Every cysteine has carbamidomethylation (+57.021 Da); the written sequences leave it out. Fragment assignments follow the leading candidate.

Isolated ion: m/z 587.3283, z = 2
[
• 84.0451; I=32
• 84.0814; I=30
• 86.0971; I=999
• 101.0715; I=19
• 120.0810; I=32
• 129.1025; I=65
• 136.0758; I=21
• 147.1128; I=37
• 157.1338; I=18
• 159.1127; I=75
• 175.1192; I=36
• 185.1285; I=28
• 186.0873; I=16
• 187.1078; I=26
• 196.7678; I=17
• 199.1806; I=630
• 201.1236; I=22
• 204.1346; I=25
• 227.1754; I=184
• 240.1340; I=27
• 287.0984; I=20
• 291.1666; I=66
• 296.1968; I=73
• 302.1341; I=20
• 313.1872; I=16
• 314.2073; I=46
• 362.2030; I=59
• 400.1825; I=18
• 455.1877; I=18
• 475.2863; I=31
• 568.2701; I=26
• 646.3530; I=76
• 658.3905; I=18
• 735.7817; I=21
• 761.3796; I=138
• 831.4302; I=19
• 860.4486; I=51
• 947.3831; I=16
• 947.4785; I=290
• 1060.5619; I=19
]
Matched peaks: y1 (147.1128); y2 (204.1346); y3 (291.1666); y4 (362.2030); y5 (475.2863); y7 (646.3530); y8 (761.3796); y9 (860.4486); y10 (947.4785); y11 (1060.5619); b2 (227.1754); b3 (314.2073); y1-H2O (129.1025); y2-NH3 (187.1078); b3-H2O (296.1968); a2 (199.1806); internal LA-CO (157.1338); internal LA (185.1285); internal IS (201.1236); internal DGN (287.0984); internal SVD (302.1341); internal DGNL (400.1825); K-NH3 immonium (84.0814); L/I immonium (86.0971)
ID: IISVDGNLASGK, probability 0.99
PTMs: none
Chemical formula: C50H88N14O18
Calculated monoisotopic mass: 1172.6401 Da
Precursor mass error: +1.7 ppm
Bonds covered: 10 of 11
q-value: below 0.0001
Source protein: NADH dehydrogenase [ubiquinone] 1 alpha subcomplex subunit 10, mitochondrial (ndufa10, A0A8P4GQC3)
Residues: 59-70
Neutral mass: 1172.642 Da
Stretches of unproven order: G6-N7

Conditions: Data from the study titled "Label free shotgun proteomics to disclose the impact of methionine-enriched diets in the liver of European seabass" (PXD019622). Species: Dicentrarchus labrax. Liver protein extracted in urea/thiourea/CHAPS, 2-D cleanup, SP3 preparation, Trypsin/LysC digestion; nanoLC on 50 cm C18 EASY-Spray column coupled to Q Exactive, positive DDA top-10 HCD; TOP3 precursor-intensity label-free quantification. Recorded for this sample: material: liver; time: 85 days of feeding. The enzyme used for digestion was trypsin. Mass spectrometer used: Q Exactive.